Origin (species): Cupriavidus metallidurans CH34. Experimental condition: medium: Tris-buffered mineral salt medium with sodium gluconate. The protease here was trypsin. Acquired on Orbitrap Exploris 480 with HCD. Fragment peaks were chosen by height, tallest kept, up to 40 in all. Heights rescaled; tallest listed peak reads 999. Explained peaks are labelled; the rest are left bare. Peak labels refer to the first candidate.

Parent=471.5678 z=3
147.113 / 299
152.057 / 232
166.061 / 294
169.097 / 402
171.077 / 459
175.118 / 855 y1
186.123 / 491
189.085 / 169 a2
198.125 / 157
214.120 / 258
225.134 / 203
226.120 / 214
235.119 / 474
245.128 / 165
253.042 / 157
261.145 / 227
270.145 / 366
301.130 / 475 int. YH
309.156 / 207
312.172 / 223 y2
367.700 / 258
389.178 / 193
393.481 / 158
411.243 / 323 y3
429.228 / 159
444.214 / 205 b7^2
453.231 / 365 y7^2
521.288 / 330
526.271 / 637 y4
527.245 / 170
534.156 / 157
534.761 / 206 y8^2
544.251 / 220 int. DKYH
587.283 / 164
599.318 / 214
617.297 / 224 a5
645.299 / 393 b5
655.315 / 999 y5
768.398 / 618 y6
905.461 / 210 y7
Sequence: TDKYHIEDVHR
Certainty: confident
Modified residues: none
Intensity explained: 49%
Bond coverage: 8 of 10
Taxon: Cupriavidus metallidurans
Measured neutral mass: 1411.682 Da
Cleavage: one end was not made by the enzyme